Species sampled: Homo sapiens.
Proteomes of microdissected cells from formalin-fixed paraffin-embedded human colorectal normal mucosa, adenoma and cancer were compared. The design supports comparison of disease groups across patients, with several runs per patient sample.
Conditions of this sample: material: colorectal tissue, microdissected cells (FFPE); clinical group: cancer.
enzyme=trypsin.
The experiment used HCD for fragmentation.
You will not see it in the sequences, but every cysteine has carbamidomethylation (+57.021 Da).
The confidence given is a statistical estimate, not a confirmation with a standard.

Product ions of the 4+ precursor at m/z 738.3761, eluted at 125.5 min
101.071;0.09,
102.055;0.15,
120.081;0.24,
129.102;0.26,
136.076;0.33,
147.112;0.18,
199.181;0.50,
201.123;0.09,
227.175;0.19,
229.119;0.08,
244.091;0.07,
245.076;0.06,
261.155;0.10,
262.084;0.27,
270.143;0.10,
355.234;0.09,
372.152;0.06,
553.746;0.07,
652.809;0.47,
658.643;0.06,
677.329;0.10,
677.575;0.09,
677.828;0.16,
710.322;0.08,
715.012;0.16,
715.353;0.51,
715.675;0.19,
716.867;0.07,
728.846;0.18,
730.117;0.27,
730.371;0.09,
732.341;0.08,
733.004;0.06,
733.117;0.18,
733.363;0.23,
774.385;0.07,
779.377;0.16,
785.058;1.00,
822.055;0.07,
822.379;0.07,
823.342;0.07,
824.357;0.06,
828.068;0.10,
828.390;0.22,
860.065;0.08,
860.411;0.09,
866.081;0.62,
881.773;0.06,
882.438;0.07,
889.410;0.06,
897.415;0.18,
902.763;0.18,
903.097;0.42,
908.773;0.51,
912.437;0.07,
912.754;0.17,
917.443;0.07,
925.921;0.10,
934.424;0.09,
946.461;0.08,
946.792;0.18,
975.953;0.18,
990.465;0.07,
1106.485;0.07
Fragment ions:
147.112 → y(1)+
261.155 → y(2)+
652.809 → y(11)++
710.322 → y(12)++
715.012 → y(18)+++
785.058 → y(20)+++
828.068 → y(21)+++
866.081 → y(22)+++
908.773 → y(23)+++
946.461 → y(24)+++
227.175 → b(2)+
355.234 → b(3)+
129.102 → y(1)-H2O+
199.181 → a(2)+
372.152 → int QNE
101.071 → imm(Q)
102.055 → imm(E)
946.792 → y(24)+++ 13C
Best match: ILQNEPLPERLEVN[+0.9840]GRESEEENLNK
Match probability: 85%
Other possibilities: none found
Modifications: deamidation on N14 | Monoisotopic mass: 2949.4680 Da | Bonds covered: 10 of 24 | Source protein: Double-stranded RNA-binding protein Staufen homolog 1 (STAU1, O95793) | Protein's organism: Homo sapiens | Neutral mass: 2949.475 Da